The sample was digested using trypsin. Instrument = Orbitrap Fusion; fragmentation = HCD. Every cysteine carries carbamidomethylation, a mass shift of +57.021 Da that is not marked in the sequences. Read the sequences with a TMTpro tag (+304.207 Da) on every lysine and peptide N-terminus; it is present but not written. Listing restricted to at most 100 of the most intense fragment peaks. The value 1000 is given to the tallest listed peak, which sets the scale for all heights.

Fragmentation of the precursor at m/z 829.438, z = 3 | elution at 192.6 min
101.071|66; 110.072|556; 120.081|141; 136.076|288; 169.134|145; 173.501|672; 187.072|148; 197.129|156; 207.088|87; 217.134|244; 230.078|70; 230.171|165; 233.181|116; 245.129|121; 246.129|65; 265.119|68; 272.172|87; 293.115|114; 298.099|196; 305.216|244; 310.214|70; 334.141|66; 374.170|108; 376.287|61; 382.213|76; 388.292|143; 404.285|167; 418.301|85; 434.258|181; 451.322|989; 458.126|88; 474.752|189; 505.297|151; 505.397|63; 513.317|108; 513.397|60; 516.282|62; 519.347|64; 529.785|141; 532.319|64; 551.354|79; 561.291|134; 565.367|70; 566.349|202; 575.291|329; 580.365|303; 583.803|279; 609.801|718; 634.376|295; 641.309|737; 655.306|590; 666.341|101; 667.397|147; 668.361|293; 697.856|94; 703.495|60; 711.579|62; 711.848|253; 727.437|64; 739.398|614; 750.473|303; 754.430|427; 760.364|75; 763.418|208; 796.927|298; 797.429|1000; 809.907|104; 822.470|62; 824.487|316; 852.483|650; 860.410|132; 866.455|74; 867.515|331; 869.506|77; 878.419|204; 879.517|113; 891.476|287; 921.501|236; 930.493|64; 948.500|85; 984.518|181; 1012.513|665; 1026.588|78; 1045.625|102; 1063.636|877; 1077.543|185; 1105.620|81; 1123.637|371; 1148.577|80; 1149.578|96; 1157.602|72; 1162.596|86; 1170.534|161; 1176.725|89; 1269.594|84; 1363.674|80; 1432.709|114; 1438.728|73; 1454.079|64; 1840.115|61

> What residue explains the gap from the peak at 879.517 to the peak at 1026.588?
A residue mass of 147.068, that of phenylalanine (F), matches the observed gap of 147.071.

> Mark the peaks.
| m/z | ion |
|---|---|
| 451.322 | y(1) +K |
| 580.365 | y(2) +E |
| 750.473 | y(4) +GL |
| 879.517 | y(5) +E |
| 1026.588 | y(6) +F |
| 1123.637 | y(7) +P |
| 418.301 | b(1) +L |
| 519.347 | b(2) +T |
| 634.376 | b(3) +D |
| 763.418 | b(4) +E |
| 891.476 | b(5) +Q |
| 948.500 | b(6) +G |
| 1077.543 | b(7) +E |
| 1148.577 | b(8) +A |
| 1363.674 | b(10) +SQ |
| 1105.620 | y(7)-H2O |
| 930.493 | b(6)-H2O |
| 101.071 | imm Q |
| 120.081 | imm F |
| 305.216 | whole tag |

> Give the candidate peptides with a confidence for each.
LTDEQGEASQPFEGLEK, firm
Likely also present: EAYALCHCLPVLSTDK (3+), giving b(2) 505.297, y(2) 566.349, y(3) 667.397, b(3) 668.361, b(4) 739.398, y(4) 754.430, b(5) 852.483, y(5) 867.515, b(6) 1012.513, y(7) 1063.636, b(7) 1149.578, y(8) 1176.725